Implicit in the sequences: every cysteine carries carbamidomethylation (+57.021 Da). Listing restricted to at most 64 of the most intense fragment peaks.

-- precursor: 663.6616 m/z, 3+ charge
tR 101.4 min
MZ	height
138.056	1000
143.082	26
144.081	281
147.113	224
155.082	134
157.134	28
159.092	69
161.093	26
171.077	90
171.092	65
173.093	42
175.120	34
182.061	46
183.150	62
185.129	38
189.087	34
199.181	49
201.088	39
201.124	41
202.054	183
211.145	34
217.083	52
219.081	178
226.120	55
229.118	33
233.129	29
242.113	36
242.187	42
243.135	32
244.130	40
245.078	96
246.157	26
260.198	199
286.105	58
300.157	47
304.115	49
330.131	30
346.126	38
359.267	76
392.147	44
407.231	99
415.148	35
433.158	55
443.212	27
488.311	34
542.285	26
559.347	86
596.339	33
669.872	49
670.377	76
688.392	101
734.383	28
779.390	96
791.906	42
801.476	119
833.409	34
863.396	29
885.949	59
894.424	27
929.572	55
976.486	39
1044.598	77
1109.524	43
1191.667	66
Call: AM[Oxidation]STDEFFDKLEAEVLK
Probability: 99%
Mods: oxidation on M2; Elemental formula: C88H137N19O31S; Theoretical neutral mass: 1987.9449 Da; Error: +9.1 ppm; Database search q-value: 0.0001; Measured neutral mass: 1987.963 Da
Peaks accounted for: 147.113 is y1, 260.198 is y2, 219.081 is b2, 155.082 is b2-CH4SO, 801.476 is y7, 688.392 is y6, 559.347 is y5, 1044.598 is y9, 359.267 is y3, 670.377 is y6-H2O, 1191.667 is y10, 885.949 is y15 2+, 286.105 is STD-H2O internal, 433.158 is STDE internal, 929.572 is y8, 669.872 is y11 2+, 304.115 is STD internal, 300.157 is AEV internal, 392.147 is DEF internal, 242.187 is y2-H2O, 791.906 is y13 2+, 346.126 is TDE internal, 242.113 is b3-CH4SO, 488.311 is y4, 596.339 is y10 2+, 330.131 is EAE internal

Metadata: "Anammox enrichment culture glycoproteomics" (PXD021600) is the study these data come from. Organisms in this study: Candidatus Kuenenia stuttgartensis and Candidatus Brocadia sapporoensis. Sample conditions: material: enrichment culture biomass. Proteins were proteolysed with trypsin. Recorded with HCD fragmentation (instrument: Q Exactive).